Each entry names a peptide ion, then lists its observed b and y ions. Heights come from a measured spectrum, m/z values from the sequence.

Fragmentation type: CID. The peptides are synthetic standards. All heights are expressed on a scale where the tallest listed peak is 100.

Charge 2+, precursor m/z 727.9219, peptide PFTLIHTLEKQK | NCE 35
245.1284 [9][b2]  275.1714 [8][y2]  346.1761 [18][b3]  355.2052 [1][b6(2+)]  403.2664 [21][y3]  442.2534 [11][y7(2+)]
459.2602 [31][b4]  462.2711 [1][b8(2+)]  532.3090 [17][y4]  555.3375 [8][y9(2+)]  572.3442 [19][b5]  590.8398 [4][b10(2+)]
605.8613 [30][y10(2+)]  645.3930 [35][y5]  654.8691 [44][b11(2+)]  679.3956 [12][y11(2+)]  709.4032 [100][b6]  746.4407 [28][y6]
810.4509 [8][b7]  883.4996 [94][y7]  923.5349 [17][b8]  996.5837 [42][y8]  1052.5775 [48][b9]  1109.6677 [20][y9]
1180.6725 [22][b10]  1210.7155 [17][y10]  1308.7311 [7][b11]  1357.7838 [1][y11]

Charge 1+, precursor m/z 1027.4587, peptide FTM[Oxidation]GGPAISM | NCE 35
350.1744 [1][y3]  396.1588 [8][b3]  421.2115 [1][y4]  453.1802 [1][b4]  510.2017 [2][b5]  518.2643 [15][y5]
575.2858 [4][y6]  607.2545 [2][b6]  632.3073 [11][y7]  678.2916 [15][b7]  779.3427 [19][y8]  791.3756 [100][b8]
878.4077 [24][b9]  880.3903 [3][y9]

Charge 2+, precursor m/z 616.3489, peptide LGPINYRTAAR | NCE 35
175.1190 [9][y1]  246.1561 [4][y2]  268.1656 [11][b3]  287.6746 [1][y5(2+)]  317.1932 [11][y3]  369.2063 [5][y6(2+)]
381.2496 [3][b4]  407.7321 [1][b7(2+)]  418.2408 [46][y4]  426.2278 [9][y7(2+)]  458.2560 [2][b8(2+)]  482.7698 [3][y8(2+)]
493.7745 [4][b9(2+)]  495.2926 [4][b5]  529.2931 [9][b10(2+)]  531.2961 [43][y9(2+)]  559.8069 [50][y10(2+)]  574.3420 [6][y5]
658.3559 [3][b6]  737.4053 [9][y6]  814.4570 [22][b7]  851.4482 [7][y7]  915.5047 [5][b8]  964.5323 [3][y8]
986.5418 [15][b9]  1057.5789 [100][b10]  1061.5851 [4][y9]  1118.6066 [1][y10]

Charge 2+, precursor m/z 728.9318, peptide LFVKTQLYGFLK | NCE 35
260.1969 [5][y2]  261.1598 [21][b2]  359.2183 [1][b6(2+)]  360.2282 [7][b3]  407.2653 [3][y3]  464.2867 [16][y4]
485.2738 [1][y8(2+)]  488.3231 [3][b4]  497.2920 [1][b8(2+)]  525.8027 [1][b9(2+)]  549.3213 [38][y9(2+)]  589.3708 [15][b5]
598.8555 [68][y10(2+)]  599.3370 [68][b10(2+)]  627.3501 [21][y5]  655.8790 [2][b11(2+)]  672.3897 [12][y11(2+)]  717.4294 [4][b6]
740.4341 [12][y6]  830.5134 [8][b7]  868.4927 [20][y7]  969.5404 [100][y8]  993.5768 [10][b8]  1050.5983 [6][b9]
1097.6354 [35][y9]  1196.7037 [18][y10]  1197.6666 [23][b10]  1310.7507 [11][b11]  1343.7722 [1][y11]

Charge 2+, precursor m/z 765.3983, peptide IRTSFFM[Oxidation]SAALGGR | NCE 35
232.1404 [3][y2]  270.1924 [52][b2]  289.1619 [29][y3]  316.1797 [9][y7(2+)]  371.2401 [17][b3]  402.2459 [31][y4]
450.2258 [6][b7(2+)]  458.2722 [23][b4]  463.2317 [20][y9(2+)]  473.2831 [59][y5]  493.7419 [6][b8(2+)]  529.2604 [64][b9(2+)]
544.3202 [44][y6]  564.7789 [15][b10(2+)]  580.2819 [16][y11(2+)]  605.3406 [37][b5]  621.3210 [39][b11(2+)]  630.8057 [45][y12(2+)]
631.3522 [87][y7]  678.3425 [20][b13(2+)]  708.8563 [45][y13(2+)]  752.4090 [35][b6]  778.3876 [34][y8]  899.4444 [24][b7]
925.4560 [100][y9]  986.4764 [21][b8]  1057.5135 [27][b9]  1072.5244 [39][y10]  1128.5507 [50][b10]  1159.5564 [34][y11]
1241.6348 [48][b11]  1260.6041 [78][y12]  1298.6561 [15][b12]  1355.6776 [48][b13]

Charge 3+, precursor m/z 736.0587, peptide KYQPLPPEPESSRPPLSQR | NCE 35
252.1505 [1][y4(2+)]  259.1421 [1][b4(2+)]  292.1656 [3][b2]  303.1775 [1][y2]  315.6841 [1][b5(2+)]  349.2032 [1][y6(2+)]
364.2105 [1][b6(2+)]  390.2096 [1][y3]  420.2242 [5][b3]  427.2538 [1][y7(2+)]  477.2582 [1][b8(2+)]  503.2936 [2][y4]
514.2858 [6][y9(2+)]  517.2769 [1][b4]  525.7845 [1][b9(2+)]  590.3058 [1][b10(2+)]  600.3464 [1][y5]  627.3335 [14][y11(2+)]
630.3610 [6][b5]  633.8219 [4][b11(2+)]  677.3379 [1][b12(2+)]  691.8548 [4][y12(2+)]  697.3992 [4][y6]  727.4138 [15][b6]
755.3884 [2][b13(2+)]  788.9075 [41][y14(2+)]  803.9149 [1][b14(2+)]  824.4665 [1][b7]  845.4496 [5][y15(2+)]  852.4412 [1][b15(2+)]
853.5002 [1][y7]  893.9760 [100][y16(2+)]  940.5323 [1][y8]  952.4993 [1][b17(2+)]  953.5091 [5][b8]  958.0052 [6][y17(2+)]
1027.5643 [1][y9]  1050.5619 [1][b9]  1156.6069 [1][y10]  1179.6045 [1][b10]  1253.6597 [1][y11]  1266.6365 [1][b11]
1353.6685 [1][b12]  1382.7023 [1][y12]  1479.7550 [1][y13]  1703.8751 [1][b15]

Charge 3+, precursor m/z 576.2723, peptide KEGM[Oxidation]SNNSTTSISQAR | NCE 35
175.1190 [2][y1]  231.1270 [1][y4(2+)]  246.1561 [5][y2]  258.1448 [1][b2]  275.1205 [1][b5(2+)]  287.6690 [2][y5(2+)]
315.1663 [1][b3]  331.1850 [3][y6(2+)]  332.1420 [1][b6(2+)]  374.2146 [16][y3]  381.7089 [20][y7(2+)]  389.1634 [3][b7(2+)]
432.2327 [3][y8(2+)]  432.6794 [10][b8(2+)]  461.2467 [100][y4]  462.2017 [27][b4]  475.7487 [4][y9(2+)]  483.2033 [15][b9(2+)]
532.7702 [2][y10(2+)]  533.7271 [23][b10(2+)]  549.2337 [4][b5]  589.7916 [1][y11(2+)]  633.7852 [41][b12(2+)]  661.3628 [49][y6]
663.2767 [6][b6]  677.3012 [14][b13(2+)]  706.8254 [1][y13(2+)]  735.3361 [2][y14(2+)]  741.3304 [9][b14(2+)]  762.4105 [62][y7]
776.8490 [4][b15(2+)]  777.3196 [7][b7]  799.8574 [2][y15(2+)]  863.4581 [7][y8]  864.3516 [7][b8]  950.4902 [1][y9]
965.3993 [12][b9]  1064.5331 [1][y10]  1066.4470 [3][b10]  1153.4790 [1][b11]  1266.5631 [1][b12]  1353.5951 [1][b13]

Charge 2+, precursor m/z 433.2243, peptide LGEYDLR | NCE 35
171.1128 [35][b2]  175.1190 [11][y1]  283.6503 [1][y4(2+)]  288.2030 [100][y2]  300.1554 [27][b3]  348.1716 [7][y5(2+)]
376.6823 [1][y6(2+)]  403.2299 [29][y3]  463.2187 [8][b4]  566.2933 [79][y4]  578.2457 [55][b5]  691.3297 [3][b6]
695.3359 [77][y5]  752.3574 [86][y6]

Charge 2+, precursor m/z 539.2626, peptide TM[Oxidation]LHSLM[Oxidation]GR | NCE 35
175.1190 [9][y1]  232.1404 [9][y2]  249.0903 [49][b2]  250.1203 [4][b4(2+)]  290.1496 [2][y5(2+)]  350.1783 [1][b6(2+)]
358.6790 [28][y6(2+)]  362.1744 [30][b3]  379.1758 [21][y3]  415.2211 [53][y7(2+)]  423.6960 [6][b7(2+)]  452.2068 [5][b8(2+)]
488.7388 [18][y8(2+)]  492.2599 [36][y4]  499.2333 [69][b4]  579.2919 [98][y5]  586.2654 [18][b5]  699.3494 [15][b6]
716.3508 [100][y6]  829.4349 [95][y7]  846.3848 [18][b7]  903.4063 [9][b8]  976.4703 [1][y8]

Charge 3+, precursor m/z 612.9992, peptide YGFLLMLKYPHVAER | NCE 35
175.1190 [2][y1]  188.1030 [1][y3(2+)]  221.0921 [5][b2]  304.1616 [1][y2]  306.1666 [25][y5(2+)]  354.6930 [18][y6(2+)]
368.1605 [19][b3]  375.1987 [13][y3]  436.2247 [41][y7(2+)]  474.2671 [19][y4]  481.2445 [10][b4]  500.2722 [30][y8(2+)]
556.8142 [28][y9(2+)]  565.3094 [13][b9(2+)]  594.3286 [20][b5]  611.3260 [1][y5]  622.3344 [35][y10(2+)]  678.8765 [100][y11(2+)]
682.3652 [12][b11(2+)]  708.3787 [38][y6]  725.3691 [11][b6]  731.8994 [6][b12(2+)]  735.4185 [53][y12(2+)]  767.4180 [2][b13(2+)]
808.9527 [24][y13(2+)]  831.9393 [7][b14(2+)]  837.4634 [26][y14(2+)]  838.4532 [22][b7]  871.4421 [26][y7]  966.5481 [11][b8]
999.5370 [10][y8]  1112.6211 [2][y9]  1129.6115 [6][b9]  1226.6642 [1][b10]  1243.6616 [1][y10]

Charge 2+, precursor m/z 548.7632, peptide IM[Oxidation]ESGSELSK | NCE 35
234.1448 [4][y2]  261.1267 [21][b2]  282.1554 [1][y5(2+)]  347.2289 [5][y3]  354.1821 [1][y7(2+)]  390.1693 [9][b3]
418.7034 [1][y8(2+)]  476.2715 [2][y4]  477.2014 [4][b4]  492.2211 [31][y9(2+)]  534.2228 [1][b5]  563.3035 [2][y5]
620.3250 [12][y6]  621.2549 [2][b6]  707.3570 [26][y7]  750.2974 [2][b7]  836.3996 [100][y8]  863.3815 [3][b8]
950.4135 [2][b9]  983.4350 [9][y9]

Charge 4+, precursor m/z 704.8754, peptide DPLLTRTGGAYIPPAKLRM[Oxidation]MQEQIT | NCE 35
213.0870 [1][b2]  233.1496 [1][y2]  326.1711 [12][b3]  348.7056 [1][b6(2+)]  361.2082 [1][y3]  399.2294 [1][b7(2+)]
427.7402 [1][b8(2+)]  431.8933 [1][y10(3+)]  439.2551 [11][b4]  455.5723 [1][y11(3+)]  456.2509 [1][b9(2+)]  487.9232 [1][y12(3+)]
490.2508 [1][y4]  491.7694 [5][b10(2+)]  520.2742 [5][y13(3+)]  526.7468 [1][y8(2+)]  540.3028 [3][b5]  551.3104 [1][b16(3+)]
557.9689 [2][y14(3+)]  573.3011 [29][b11(2+)]  583.2888 [1][y9(2+)]  589.0051 [2][b17(3+)]  612.3233 [3][y15(3+)]  618.3093 [3][y5]
629.8431 [41][b12(2+)]  647.3363 [36][y10(2+)]  655.0095 [2][y17(3+)]  674.0167 [3][y18(3+)]  678.3695 [5][b13(2+)]  682.8549 [2][y11(2+)]
690.0506 [5][b19(3+)]  696.4039 [13][b6]  731.3812 [3][y12(2+)]  733.7308 [2][b20(3+)]  749.3498 [5][y6]  759.7329 [10][y20(3+)]
762.4145 [2][b15(2+)]  776.4169 [1][b21(3+)]  779.9077 [100][y13(2+)]  797.4516 [3][b7]  819.4312 [8][b22(3+)]  826.4620 [5][b16(2+)]
836.4496 [18][y14(2+)]  854.4730 [2][b8]  862.1173 [57][b23(3+)]  868.8049 [33][y23(3+)]  883.0040 [2][b17(2+)]  896.3852 [2][y7]
901.1558 [30][y24(3+)]  911.4945 [3][b9]  917.9813 [17][y15(2+)]  953.4999 [2][y16(2+)]  982.5316 [10][b10]  1010.5214 [3][y18(2+)]
1034.5723 [1][b19(2+)]  1052.4863 [1][y8]  1061.0452 [3][y19(2+)]  1139.0957 [1][y20(2+)]  1145.5950 [12][b11]  1165.5704 [1][y9]
1228.6431 [1][b22(2+)]  1246.1616 [1][y22(2+)]  1258.6790 [11][b12]  1292.6724 [1][b23(2+)]  1293.6654 [1][y10]  1351.2300 [1][y24(2+)]
1355.7318 [1][b13]  1461.7552 [1][y12]  1558.8080 [1][y13]